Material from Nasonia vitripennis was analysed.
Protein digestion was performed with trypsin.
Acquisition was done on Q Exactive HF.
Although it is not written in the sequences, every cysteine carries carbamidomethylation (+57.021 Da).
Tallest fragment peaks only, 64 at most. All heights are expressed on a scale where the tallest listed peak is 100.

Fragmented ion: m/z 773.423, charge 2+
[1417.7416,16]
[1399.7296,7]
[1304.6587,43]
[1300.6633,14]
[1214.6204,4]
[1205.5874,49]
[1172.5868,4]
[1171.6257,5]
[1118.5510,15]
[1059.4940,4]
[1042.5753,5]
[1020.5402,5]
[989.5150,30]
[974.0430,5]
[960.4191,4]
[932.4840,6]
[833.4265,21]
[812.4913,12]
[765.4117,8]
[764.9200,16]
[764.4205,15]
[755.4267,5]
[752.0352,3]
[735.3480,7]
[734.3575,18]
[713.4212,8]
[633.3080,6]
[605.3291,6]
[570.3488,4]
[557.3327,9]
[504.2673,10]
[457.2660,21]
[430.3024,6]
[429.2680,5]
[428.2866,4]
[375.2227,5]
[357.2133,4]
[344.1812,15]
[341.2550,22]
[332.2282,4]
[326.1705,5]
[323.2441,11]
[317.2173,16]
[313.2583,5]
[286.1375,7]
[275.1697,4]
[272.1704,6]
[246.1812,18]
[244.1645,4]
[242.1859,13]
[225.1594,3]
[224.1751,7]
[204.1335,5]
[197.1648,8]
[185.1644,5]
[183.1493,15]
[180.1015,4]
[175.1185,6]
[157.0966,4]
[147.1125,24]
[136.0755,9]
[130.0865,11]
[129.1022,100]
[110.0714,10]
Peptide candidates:
#1 KLVSEGVVTEEEVK | 0.99
Modifications: none | Chemical formula: C67H116N16O25 | Theoretical neutral mass: 1544.8298 Da | Matched intensity: 76% | Cleavages seen: 13 of 13 | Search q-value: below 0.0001
Labelled peaks: 129.10 (y1-H2O+) | 130.09 (y1-NH3+) | 147.11 (y1+) | 157.10 (internal GV) | 224.18 (b2-H2O+) | 225.16 (b2-NH3+) | 242.19 (b2+) | 246.18 (y2+) | 286.14 (internal EGV) | 313.26 (a3+) | 323.24 (b3-H2O+) | 341.26 (b3+) | 357.21 (b7++) | 375.22 (y3+) | 428.29 (b4+) | 457.27 (b9++) | 504.27 (y4+) | 557.33 (b5+) | 633.31 (y5+) | 713.42 (b7+) | 734.36 (y6+) | 764.42 (p-H2O++) | 764.92 (p-H2O++ M+1) | 812.49 (b8+) | 833.43 (y7+) | 932.48 (y8+) | 989.52 (y9+) | 1042.58 (b10+) | 1118.55 (y10+) | 1171.63 (b11+) | 1205.59 (y11+) | 1300.66 (b12+) | 1304.66 (y12+) | 1399.73 (b13+) | 1417.74 (y13+)